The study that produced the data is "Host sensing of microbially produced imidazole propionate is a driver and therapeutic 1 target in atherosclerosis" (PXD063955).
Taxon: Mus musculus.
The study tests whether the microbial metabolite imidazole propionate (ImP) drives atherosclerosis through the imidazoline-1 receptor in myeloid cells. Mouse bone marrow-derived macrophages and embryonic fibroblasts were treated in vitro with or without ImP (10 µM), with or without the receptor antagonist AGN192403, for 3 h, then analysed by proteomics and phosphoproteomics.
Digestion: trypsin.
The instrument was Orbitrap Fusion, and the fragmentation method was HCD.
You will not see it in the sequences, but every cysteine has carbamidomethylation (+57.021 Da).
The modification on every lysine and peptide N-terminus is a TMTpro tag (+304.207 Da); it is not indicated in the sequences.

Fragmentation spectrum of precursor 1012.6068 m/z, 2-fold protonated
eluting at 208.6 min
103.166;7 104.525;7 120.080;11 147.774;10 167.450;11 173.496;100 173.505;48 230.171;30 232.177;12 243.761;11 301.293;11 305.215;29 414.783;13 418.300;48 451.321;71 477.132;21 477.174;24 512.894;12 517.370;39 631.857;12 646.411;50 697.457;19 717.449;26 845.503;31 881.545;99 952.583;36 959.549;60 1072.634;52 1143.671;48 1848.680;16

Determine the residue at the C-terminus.
Lysine, symbol K.

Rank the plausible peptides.
1. LVEAQNIAPSFVK [0.99]

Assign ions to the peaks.
120.080 = imm F | 305.215 = whole tag | 418.300 = b1 | 451.321 = y1 | 517.370 = b2 | 646.411 = b3 | 697.457 = y3 | 717.449 = b4 | 845.503 = b5 | 881.545 = y5 | 952.583 = y6 | 959.549 = b6 | 1072.634 = b7 | 1143.671 = b8

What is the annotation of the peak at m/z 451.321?
The annotation at m/z 451.321 is y1, which stands for the last residue (K), charge 1+.